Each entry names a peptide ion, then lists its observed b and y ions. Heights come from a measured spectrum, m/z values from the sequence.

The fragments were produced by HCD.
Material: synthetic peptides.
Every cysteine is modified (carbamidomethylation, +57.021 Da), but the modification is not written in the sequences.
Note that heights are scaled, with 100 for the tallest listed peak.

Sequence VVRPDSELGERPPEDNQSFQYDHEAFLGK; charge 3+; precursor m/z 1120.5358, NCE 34
(204.134 44) <y2>
(317.218 33) <y3>
(355.245 37) <b3>
(464.287 30) <y4>
(535.324 38) <y5>
(567.325 99) <b5>
(619.828 47) <b11(2+)>
(783.400 27) <b7>
(801.425 39) <y7>
(838.916 100) <b15(2+)>
(1280.091 65) <b22(2+)>

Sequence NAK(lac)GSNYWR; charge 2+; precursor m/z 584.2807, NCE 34
(175.119 15) <y1>
(186.087 8) <b2>
(361.198 7) <y2>
(363.172 1) <y5(2+)>
(386.203 16) <b3>
(491.741 5) <y7(2+)>
(497.225 1) <b8(2+)>
(524.262 5) <y3>
(638.305 6) <y4>
(725.337 13) <y5>
(782.358 100) <y6>
(807.363 1) <b7>
(982.474 39) <y7>
(1053.511 3) <y8>

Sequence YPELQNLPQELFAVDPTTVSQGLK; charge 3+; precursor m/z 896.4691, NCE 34
(147.113 20) <y1>
(159.113 4) <y3(2+)>
(260.197 17) <y2>
(317.218 11) <y3>
(445.277 6) <y4>
(465.766 16) <y9(2+)>
(532.309 31) <y5>
(631.309 12) <b5>
(631.377 10) <y6>
(732.425 18) <y7>
(745.352 10) <b6>
(833.473 9) <y8>
(858.436 84) <b7>
(930.525 100) <y9>
(1045.552 53) <y10>
(1083.547 14) <b9>
(1144.621 32) <y11>
(1212.589 45) <b10>
(1215.658 24) <y12>
(1325.674 16) <b11>
(1362.726 14) <y13>

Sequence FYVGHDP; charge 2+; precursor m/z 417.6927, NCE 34
(116.071 57) <y1>
(231.098 37) <y2>
(311.139 45) <b2>
(368.156 81) <y3>
(425.178 100) <y4>
(524.246 94) <y5>
(687.310 25) <y6>

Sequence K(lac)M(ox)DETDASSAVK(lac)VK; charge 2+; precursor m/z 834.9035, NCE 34
(147.113 73) <y1>
(246.181 32) <y2>
(348.159 66) <b2>
(446.297 100) <y3>
(463.186 53) <b3>
(545.366 22) <y4>
(790.467 37) <y7>
(861.504 35) <y8>
(976.531 42) <y9>
(1321.648 46) <y12>

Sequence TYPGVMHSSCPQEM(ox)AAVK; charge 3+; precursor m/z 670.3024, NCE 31
(147.113 50) <y1>
(246.181 11) <y2>
(265.118 44) <b2>
(317.218 6) <y3>
(388.255 10) <y4>
(419.193 1) <b4>
(437.200 3) <b8(2+)>
(445.226 55) <y8(2+)>
(480.716 3) <b9(2+)>
(518.261 6) <b5>
(535.291 8) <y5>
(560.731 7) <b10(2+)>
(568.757 18) <y10(2+)>
(612.273 4) <y11(2+)>
(649.301 1) <b6>
(664.333 32) <y6>
(786.360 3) <b7>
(795.857 1) <y14(2+)>
(873.392 100) <b8>
(889.445 51) <y8>
(931.897 4) <b17(2+)>